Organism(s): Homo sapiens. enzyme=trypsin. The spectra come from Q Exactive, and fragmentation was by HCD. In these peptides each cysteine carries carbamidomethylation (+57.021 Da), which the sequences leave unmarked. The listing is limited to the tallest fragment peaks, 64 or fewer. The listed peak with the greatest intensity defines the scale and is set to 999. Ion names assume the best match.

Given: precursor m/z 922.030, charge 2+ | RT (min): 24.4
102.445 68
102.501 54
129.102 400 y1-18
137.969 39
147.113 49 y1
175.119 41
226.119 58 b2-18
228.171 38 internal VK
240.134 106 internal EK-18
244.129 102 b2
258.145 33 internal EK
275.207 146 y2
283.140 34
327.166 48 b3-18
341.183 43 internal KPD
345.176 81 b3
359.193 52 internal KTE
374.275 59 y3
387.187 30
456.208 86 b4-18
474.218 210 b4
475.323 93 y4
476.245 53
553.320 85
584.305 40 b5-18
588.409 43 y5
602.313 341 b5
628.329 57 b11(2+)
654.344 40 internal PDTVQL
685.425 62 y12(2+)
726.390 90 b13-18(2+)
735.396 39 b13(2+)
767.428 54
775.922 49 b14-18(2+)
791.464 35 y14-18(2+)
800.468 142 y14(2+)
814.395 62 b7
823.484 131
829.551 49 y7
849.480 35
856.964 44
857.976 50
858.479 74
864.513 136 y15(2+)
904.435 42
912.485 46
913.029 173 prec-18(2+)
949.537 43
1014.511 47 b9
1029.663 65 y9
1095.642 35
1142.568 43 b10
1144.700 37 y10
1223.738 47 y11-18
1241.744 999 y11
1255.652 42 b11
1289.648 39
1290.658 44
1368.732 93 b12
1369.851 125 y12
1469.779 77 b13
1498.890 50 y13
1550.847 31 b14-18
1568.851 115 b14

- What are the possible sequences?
  DKTEKPDTVQLLTVKK [0.99]

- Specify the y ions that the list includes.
  y1, y2, y3, y4, y5, y7, y9, y10, y11, y12, y13, y14 and y15.

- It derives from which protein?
  A-kinase anchor protein 12 (AKAP12, Q02952), residues 188 to 203.

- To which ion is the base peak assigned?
  The peak at m/z 1241.744 belongs to y11, i.e. the last 11 residues (PDTVQLLTVKK), charge 1+.